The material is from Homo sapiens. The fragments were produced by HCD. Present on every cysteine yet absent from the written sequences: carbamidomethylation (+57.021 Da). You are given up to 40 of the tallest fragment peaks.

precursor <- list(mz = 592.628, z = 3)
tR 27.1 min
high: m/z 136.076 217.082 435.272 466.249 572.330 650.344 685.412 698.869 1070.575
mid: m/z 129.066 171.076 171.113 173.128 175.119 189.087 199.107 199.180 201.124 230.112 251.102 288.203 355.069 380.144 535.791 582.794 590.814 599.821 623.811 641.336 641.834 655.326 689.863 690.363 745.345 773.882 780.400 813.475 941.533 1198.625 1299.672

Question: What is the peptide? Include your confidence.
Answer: TDYPTQEQQLHFIR
Match confidence: high

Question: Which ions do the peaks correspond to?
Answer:
136.076	immonium Y
698.869	y11²⁺
217.082	b2
572.330	y4
466.249	y11³⁺
650.344	y10²⁺
1070.575	y8
435.272	y3
685.412	y5
941.533	y7
189.087	a2
175.119	y1
813.475	y6
780.400	y12²⁺
599.821	y9²⁺
1198.625	y9
171.113	int. PT-CO
1299.672	y10
690.363	y11-NH3²⁺
230.112	int. TQ
641.834	y10-NH3²⁺
689.863	y11-H2O²⁺
288.203	y2
590.814	y9-H2O²⁺
199.107	int. PT
641.336	y10-H2O²⁺
535.791	y8²⁺
380.144	b3